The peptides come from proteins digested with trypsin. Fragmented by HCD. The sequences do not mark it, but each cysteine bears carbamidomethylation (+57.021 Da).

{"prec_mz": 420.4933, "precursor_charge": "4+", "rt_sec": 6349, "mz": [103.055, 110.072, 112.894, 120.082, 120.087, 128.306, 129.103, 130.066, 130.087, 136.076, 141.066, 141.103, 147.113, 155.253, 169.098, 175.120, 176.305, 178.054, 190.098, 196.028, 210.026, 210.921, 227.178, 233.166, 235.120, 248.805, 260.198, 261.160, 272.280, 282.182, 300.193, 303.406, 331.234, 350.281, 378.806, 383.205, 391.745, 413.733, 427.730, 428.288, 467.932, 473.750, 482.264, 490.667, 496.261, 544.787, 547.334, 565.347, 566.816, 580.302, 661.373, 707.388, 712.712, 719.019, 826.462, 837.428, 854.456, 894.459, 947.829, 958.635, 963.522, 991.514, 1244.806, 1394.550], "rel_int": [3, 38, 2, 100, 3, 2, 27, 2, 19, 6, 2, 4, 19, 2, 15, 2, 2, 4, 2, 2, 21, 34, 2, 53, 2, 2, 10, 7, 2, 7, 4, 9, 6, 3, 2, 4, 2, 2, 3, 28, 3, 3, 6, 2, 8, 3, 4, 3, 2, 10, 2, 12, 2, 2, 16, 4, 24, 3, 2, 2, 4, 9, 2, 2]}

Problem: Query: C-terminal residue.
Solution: It is lysine (K).

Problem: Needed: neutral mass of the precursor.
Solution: Mass (neutral) 1677.944 Da, computed as (m/z − 1.00728) × 4.

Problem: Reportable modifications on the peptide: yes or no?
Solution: None.

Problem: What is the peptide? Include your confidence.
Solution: LFPERLPNFHPALK 0.99

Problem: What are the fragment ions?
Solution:
  147.113 y1
  260.198 y2
  331.234 y3
  428.288 y4
  565.347 y5
  826.462 y7
  413.733 y7^2+
  661.373 y11^2+
  261.160 b2
  129.103 y1-H2O
  130.087 y1-NH3
  233.166 a2
  141.103 int(PA-CO)
  169.098 int(PA)
  235.120 int(HP)
  282.182 int(PAL)
  383.205 int(PER)
  707.388 int(PERLPN)
  110.072 imm(H)
  120.082 imm(F)

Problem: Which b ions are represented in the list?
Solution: b2.

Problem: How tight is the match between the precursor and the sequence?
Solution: Theoretical m/z = 420.4912, thus error = +5.1 ppm.

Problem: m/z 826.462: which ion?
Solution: m/z 826.462, ion y7, the last 7 residues (NFHPALK), charge 1+.